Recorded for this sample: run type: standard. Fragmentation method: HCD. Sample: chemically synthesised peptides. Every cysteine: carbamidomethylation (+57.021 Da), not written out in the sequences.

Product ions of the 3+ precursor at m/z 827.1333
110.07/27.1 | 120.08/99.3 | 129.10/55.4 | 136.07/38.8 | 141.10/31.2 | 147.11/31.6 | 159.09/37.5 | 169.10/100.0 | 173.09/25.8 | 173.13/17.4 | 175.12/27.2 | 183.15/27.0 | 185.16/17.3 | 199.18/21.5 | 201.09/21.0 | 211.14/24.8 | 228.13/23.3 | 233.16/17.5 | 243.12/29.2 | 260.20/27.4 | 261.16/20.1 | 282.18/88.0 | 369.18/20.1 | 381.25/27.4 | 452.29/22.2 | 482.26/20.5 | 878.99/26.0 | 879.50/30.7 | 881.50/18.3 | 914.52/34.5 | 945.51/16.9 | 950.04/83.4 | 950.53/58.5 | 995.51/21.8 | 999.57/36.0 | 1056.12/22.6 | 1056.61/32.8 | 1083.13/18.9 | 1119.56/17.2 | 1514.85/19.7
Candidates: {"AEPALVAATAALNTLNRVNLSELK": "90%"}
Elemental formula: C108H187N31O35; Calculated mass: 2478.3806 Da; Error: -1.0 ppm; Bonds covered: 8 of 23; Precursor neutral mass: 2478.378 Da
Marked peaks:
110.07/27.1 (?) | 120.08/99.3 (?) | 129.10/55.4 (y1-H2O) | 136.07/38.8 (?) | 141.10/31.2 (?) | 147.11/31.6 (y1) | 159.09/37.5 (?) | 169.10/100.0 (?) | 173.09/25.8 (a2) | 173.13/17.4 (?) | 175.12/27.2 (?) | 183.15/27.0 (?) | 185.16/17.3 (?) | 199.18/21.5 (?) | 201.09/21.0 (b2) | 211.14/24.8 (?) | 228.13/23.3 (?) | 233.16/17.5 (?) | 243.12/29.2 (?) | 260.20/27.4 (y2) | 261.16/20.1 (?) | 282.18/88.0 (PAL internal) | 369.18/20.1 (b4) | 381.25/27.4 (PALV internal) | 452.29/22.2 (PALVA internal) | 482.26/20.5 (b5) | 878.99/26.0 (y16++) | 879.50/30.7 (?) | 881.50/18.3 (?) | 914.52/34.5 (y17++) | 945.51/16.9 (?) | 950.04/83.4 (y18++) | 950.53/58.5 (?) | 995.51/21.8 (?) | 999.57/36.0 (y19++) | 1056.12/22.6 (y20++) | 1056.61/32.8 (y20++ isotope) | 1083.13/18.9 (y21-NH3++) | 1119.56/17.2 (?) | 1514.85/19.7 (?)